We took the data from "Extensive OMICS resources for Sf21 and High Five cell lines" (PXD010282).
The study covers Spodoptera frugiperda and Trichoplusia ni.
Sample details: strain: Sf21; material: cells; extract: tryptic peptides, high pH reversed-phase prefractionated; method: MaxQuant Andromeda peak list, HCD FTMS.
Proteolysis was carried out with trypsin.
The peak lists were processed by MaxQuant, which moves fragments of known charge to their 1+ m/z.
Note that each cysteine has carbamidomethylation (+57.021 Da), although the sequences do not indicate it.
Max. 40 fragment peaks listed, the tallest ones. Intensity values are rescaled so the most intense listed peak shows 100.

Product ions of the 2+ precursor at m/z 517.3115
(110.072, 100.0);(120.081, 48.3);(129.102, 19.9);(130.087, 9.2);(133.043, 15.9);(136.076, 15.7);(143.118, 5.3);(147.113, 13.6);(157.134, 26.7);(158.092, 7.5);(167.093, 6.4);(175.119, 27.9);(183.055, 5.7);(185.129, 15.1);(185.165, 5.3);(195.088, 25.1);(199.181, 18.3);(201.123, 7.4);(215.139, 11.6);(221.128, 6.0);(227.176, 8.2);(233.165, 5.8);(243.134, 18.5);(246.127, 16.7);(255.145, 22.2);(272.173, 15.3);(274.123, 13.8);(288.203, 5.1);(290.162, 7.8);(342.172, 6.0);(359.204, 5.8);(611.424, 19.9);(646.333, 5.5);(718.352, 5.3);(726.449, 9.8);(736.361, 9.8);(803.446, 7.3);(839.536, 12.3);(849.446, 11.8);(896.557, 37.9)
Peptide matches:
  HGLDLLLPR: almost certain
PTMs: none
Precursor mass error: +0.4 ppm
Explained intensity: 50%
Residues the ladder does not order: none
Fragment ions: imm(H) 110.07; y1-NH3 158.09; a2 167.09; y1 175.12; b2 195.09; internal-LL-CO 199.18; internal-LL 227.18; y2-NH3 255.15; y2 272.17; b3-H2O 290.16; y5 611.42; y6 726.45; y7 839.54; y8 896.56